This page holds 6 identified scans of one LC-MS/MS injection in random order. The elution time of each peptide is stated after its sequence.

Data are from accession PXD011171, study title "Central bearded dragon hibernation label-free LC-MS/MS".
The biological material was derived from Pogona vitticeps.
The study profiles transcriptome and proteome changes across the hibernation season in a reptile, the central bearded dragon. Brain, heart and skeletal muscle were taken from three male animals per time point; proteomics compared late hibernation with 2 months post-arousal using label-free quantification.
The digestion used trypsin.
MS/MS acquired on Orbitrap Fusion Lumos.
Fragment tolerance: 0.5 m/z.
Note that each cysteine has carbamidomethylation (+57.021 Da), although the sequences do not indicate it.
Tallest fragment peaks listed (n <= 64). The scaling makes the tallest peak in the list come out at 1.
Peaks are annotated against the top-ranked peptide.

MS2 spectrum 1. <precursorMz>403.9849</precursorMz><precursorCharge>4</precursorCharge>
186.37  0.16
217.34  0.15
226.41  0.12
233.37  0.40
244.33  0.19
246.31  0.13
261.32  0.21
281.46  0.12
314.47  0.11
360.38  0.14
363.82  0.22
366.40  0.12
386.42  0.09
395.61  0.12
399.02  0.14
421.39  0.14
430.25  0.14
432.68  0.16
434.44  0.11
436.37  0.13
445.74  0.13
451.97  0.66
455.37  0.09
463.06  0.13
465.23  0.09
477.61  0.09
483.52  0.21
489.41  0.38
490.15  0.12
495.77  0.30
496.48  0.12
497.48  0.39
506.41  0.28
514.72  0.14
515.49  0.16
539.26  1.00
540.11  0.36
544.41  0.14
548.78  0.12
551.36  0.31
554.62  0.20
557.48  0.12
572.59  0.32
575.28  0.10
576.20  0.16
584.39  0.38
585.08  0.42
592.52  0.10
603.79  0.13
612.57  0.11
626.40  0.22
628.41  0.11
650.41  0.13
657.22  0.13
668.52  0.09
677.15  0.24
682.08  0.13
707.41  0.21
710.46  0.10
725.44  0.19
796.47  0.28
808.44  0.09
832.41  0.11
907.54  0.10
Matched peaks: 451.97 y13^3+ or b13^3+ | 233.37 a2 | 497.48 y4 | 584.39 y11^2+ | 489.41 y14^3+ | 506.41 y9^2+ | 796.47 y7 | 677.15 y13^2+ or b13^2+ | 626.40 y5 | 261.32 y2 or b2 | 725.44 y6 | 360.38 y3 | 399.02 y7^2+ | 463.06 y8^2+
Possible peptides:
#1 FLGKGVSKAVEHVNK | 99%
Recorded at 41.2 min

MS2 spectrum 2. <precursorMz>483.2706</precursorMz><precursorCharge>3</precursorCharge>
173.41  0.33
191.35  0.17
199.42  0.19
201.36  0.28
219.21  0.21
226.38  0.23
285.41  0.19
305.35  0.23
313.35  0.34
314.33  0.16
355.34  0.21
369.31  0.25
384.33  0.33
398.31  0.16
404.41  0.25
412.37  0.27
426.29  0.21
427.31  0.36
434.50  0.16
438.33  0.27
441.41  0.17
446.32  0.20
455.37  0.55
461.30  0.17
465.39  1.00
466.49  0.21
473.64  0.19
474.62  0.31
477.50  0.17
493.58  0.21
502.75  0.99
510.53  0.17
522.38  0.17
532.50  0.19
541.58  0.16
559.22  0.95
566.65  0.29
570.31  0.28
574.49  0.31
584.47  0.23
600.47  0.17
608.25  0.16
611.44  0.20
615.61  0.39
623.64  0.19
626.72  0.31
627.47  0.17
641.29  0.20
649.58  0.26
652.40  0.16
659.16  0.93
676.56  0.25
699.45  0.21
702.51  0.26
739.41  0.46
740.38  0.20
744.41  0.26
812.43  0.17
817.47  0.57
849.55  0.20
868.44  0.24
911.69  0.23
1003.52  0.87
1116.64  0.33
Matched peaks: 502.75 y9^2+ | 559.22 y10^2+ | 659.16 y12^2+ | 1003.52 y9 | 817.47 y8 | 615.61 y11^2+ | 1116.64 y10 | 574.49 y6 | 702.51 y7 | 219.21 b2 | 477.50 parent-18^3+
Possible peptides:
#1 MSIIWDKAVVTGK | 99%
Recorded at 54.3 min

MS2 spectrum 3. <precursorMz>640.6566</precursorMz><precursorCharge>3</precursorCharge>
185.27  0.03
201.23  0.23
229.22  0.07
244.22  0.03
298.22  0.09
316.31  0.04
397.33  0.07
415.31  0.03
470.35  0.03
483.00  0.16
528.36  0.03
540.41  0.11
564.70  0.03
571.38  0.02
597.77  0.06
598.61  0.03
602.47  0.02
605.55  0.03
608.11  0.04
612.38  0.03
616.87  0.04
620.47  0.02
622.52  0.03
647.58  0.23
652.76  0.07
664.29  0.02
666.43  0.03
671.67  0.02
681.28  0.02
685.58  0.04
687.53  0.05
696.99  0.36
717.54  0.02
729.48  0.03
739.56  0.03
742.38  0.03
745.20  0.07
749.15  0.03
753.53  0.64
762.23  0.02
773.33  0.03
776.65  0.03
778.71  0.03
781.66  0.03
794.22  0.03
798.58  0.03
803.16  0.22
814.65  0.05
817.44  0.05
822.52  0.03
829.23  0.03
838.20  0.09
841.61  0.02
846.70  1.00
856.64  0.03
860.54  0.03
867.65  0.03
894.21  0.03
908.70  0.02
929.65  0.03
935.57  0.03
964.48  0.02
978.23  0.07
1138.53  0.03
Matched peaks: 846.70 y14^2+ | 753.53 y12^2+ | 696.99 y11^2+ | 647.58 y10^2+ | 201.23 a2 | 803.16 y13^2+ | 483.00 y7^2+ | 540.41 y8^2+ | 298.22 b3-18 | 229.22 b2 | 316.31 b3 | 666.43 b12^2+ | 415.31 b4 | 528.36 b5 | 964.48 y7 | 841.61 b8 | 571.38 y4-18
Possible peptides:
#1 DISVLVVDDTHHERER | 99%
Recorded at 45.5 min

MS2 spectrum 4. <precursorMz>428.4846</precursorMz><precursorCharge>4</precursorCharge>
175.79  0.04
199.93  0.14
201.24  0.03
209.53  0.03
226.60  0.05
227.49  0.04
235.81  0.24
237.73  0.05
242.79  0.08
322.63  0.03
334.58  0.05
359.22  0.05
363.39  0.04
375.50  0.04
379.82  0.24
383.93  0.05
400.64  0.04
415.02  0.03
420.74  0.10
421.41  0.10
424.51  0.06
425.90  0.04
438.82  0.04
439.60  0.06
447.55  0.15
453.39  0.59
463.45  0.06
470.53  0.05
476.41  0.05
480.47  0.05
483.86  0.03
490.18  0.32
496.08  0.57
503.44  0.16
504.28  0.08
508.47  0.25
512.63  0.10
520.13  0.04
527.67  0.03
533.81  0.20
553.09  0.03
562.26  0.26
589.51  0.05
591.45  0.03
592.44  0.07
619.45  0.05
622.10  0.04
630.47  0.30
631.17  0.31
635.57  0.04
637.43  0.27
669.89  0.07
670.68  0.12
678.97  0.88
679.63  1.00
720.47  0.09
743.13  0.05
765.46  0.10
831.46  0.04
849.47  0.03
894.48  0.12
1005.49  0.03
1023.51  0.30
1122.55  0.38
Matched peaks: 678.97 y11^2+ | 496.08 y12^3+ | 1122.55 y9 | 630.47 y10^2+ | 1023.51 y8 | 637.43 y5 | 562.26 y9^2+ | 508.47 y4 | 503.44 y8-18^2+ | 894.48 y7 | 512.63 y8^2+ | 765.46 y6 | 420.74 y10^3+ | 669.89 y11-18^2+ | 589.51 b5 | 743.13 y12^2+ | 1005.49 y8-18
Possible peptides:
#1 LLKPHVEEKEEGFR | 99%
Recorded at 39.0 min

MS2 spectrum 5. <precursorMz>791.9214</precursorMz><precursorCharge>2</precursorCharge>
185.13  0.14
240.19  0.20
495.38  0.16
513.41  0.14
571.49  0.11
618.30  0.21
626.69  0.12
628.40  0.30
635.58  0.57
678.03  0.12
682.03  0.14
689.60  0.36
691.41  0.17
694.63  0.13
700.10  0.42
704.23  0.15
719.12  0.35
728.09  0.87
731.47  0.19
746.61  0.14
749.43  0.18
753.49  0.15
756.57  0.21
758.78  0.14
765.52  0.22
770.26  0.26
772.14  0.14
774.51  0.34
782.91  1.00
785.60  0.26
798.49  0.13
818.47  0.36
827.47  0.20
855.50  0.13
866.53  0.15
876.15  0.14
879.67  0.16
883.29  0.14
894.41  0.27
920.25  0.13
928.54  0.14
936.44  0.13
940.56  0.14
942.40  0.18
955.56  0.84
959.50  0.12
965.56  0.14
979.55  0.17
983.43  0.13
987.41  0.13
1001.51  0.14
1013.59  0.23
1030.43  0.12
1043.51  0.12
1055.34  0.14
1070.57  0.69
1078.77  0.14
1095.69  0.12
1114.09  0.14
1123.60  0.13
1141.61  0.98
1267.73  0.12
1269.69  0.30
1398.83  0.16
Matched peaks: 782.91 parent-18^2+ | 1141.61 y10 | 955.56 y8 | 1070.57 y9 | 635.58 y11^2+ | 700.10 y12^2+ | 689.60 y6 | 818.47 y7 | 719.12 b13^2+ | 1269.69 y11 | 628.40 b6 | 894.41 b8 | 765.52 b7 | 756.57 y13^2+ | 618.30 y5 | 1398.83 y12 | 495.38 b5-18 | 513.41 b5 | 185.13 b2 | 965.56 b9 | 1123.60 y10-18 | 571.49 y10^2+
Possible peptides:
#1 ALEKADHEALAMRK | 99%
Recorded at 34.6 min

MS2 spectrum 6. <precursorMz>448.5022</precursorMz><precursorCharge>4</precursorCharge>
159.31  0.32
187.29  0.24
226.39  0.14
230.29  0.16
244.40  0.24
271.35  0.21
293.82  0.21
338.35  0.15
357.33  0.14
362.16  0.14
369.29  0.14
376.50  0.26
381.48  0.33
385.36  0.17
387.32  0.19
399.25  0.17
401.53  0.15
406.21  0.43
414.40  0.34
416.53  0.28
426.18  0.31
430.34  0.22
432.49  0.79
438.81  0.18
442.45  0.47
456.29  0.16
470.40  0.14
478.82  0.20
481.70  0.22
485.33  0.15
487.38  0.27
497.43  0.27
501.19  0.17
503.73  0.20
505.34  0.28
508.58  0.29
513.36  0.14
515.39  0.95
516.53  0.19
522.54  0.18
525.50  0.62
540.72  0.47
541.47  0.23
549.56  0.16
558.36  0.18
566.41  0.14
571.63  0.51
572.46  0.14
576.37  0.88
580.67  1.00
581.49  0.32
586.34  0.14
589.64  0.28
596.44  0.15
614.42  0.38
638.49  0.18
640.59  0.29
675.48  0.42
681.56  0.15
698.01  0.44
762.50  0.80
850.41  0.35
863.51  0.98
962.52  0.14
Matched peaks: 863.51 y8 | 515.39 b10^2+ or b5 | 576.37 y5 | 762.50 y7 | 432.49 y8^2+ | 525.50 y10^2+ | 675.48 y6 | 614.42 b6 | 505.34 y4 | 589.64 y11^2+ | 487.38 y4-18 or a5 | 399.25 b4-17 | 230.29 b2 or y2-18 | 596.44 b6-18 | 338.35 y6^2+ | 962.52 y9
Possible peptides:
#1 TKEGVVQSVTSVAEKTK | 99%
Recorded at 45.0 min